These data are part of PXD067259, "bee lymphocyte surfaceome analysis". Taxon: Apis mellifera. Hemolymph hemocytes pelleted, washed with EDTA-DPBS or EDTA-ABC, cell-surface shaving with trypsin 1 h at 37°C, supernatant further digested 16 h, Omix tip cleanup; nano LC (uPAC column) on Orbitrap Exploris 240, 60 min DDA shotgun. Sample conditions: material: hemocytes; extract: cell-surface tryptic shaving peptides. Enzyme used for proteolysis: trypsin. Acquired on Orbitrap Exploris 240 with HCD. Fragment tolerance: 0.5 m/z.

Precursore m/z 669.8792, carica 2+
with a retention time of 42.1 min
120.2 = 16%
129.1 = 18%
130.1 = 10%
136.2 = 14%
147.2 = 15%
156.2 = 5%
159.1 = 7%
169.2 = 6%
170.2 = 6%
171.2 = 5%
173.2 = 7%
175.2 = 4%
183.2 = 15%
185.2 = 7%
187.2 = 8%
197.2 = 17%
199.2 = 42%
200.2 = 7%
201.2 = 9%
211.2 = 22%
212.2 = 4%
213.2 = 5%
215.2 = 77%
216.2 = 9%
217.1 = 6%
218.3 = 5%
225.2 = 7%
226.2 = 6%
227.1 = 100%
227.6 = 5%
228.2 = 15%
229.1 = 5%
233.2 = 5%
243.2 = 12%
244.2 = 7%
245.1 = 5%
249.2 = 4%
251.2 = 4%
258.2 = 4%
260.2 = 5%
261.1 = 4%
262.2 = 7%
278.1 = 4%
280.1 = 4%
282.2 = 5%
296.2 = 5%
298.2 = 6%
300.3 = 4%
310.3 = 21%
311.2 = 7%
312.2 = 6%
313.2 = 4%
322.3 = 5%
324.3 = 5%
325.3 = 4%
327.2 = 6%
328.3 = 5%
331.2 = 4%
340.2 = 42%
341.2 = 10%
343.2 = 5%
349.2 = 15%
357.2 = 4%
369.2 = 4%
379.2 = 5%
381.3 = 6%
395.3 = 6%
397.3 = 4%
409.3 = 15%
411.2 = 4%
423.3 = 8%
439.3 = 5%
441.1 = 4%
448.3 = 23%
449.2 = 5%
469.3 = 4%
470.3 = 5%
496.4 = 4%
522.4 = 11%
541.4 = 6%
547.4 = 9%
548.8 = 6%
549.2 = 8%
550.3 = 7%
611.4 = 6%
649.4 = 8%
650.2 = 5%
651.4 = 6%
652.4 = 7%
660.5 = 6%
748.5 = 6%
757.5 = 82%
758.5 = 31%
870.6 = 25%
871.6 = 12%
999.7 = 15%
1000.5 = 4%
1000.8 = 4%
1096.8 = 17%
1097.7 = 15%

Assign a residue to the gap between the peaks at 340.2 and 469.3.
Gap 129.1: glutamate (E), residue mass 129.0.

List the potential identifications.
- EIPELPLVVSDK (99%)

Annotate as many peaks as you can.
- 147.2: y1
- 262.2: y2
- 349.2: y3
- 448.3: y4
- 547.4: y5
- 660.5: y6
- 757.5: y7
- 870.6: y8
- 999.7: y9
- 1096.8: y10
- 243.2: b2
- 340.2: b3
- 469.3: b4
- 129.1: y1-H2O
- 331.2: y3-H2O
- 225.2: b2-H2O
- 322.3: b3-H2O
- 215.2: a2
- 651.4: a6
- 449.2: y4 13C
- 758.5: y7 13C
- 871.6: y8 13C

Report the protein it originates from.
60S ribosomal protein L4 (LOC408526, A0A7M7MUI0), residues 148 to 159.

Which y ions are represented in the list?
y1, y2, y3, y4, y5, y6, y7, y8, y9 and y10.

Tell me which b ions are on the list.
b2, b3 and b4.

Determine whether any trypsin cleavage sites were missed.
No missed sites.